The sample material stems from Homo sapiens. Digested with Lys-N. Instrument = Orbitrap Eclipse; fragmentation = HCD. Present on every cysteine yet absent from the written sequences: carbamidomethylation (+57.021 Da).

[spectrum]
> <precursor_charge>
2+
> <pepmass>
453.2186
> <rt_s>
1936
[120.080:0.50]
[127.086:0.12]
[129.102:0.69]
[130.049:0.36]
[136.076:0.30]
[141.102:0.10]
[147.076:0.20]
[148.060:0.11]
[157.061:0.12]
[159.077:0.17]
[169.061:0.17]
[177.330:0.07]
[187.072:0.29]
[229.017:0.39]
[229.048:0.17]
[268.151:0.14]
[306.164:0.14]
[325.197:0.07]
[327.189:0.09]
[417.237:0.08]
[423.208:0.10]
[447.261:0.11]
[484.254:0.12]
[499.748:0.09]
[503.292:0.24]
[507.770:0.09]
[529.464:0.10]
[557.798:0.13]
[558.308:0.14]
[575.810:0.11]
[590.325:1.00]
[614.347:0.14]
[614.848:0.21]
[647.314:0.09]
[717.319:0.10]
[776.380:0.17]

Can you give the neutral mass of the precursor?
904.423 Da, i.e. (m/z − 1.00728) × 2.

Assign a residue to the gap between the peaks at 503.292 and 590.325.
With a residue mass of 87.032, serine (S) matches the gap of 87.033.

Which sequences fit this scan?
1. [+42.0106]-SGESARSLG, 0.99

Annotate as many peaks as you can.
[(130.049, "b1"), (159.077, "a2"), (169.061, "b2-H2O"), (187.072, "b2"), (503.292, "y5"), (590.325, "y6"), (717.319, "b7"), (776.380, "y8")]

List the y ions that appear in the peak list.
y5, y6 and y8.

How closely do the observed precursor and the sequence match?
Referenced to the computed m/z of 453.2198, the error is -2.6 ppm.